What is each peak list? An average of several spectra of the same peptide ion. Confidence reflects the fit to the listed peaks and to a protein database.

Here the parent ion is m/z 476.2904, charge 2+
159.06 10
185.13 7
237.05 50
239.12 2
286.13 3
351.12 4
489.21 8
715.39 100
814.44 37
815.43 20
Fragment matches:
489.21 → y(4)
715.39 → y(6) +IL
814.44 → y(7) +V
237.05 → b(2) +HV
815.43 → y(7) 13C
Match: HVILQSVR, probability 90%
Elemental formula: C42H74N14O11
Bonds covered: 3 of 7
Order taken from the database: Q5-R8

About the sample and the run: Taxonomy: Zea mays. Precursors were fragmented using HCD. The fragment scans are low resolution (about ±0.5 m/z).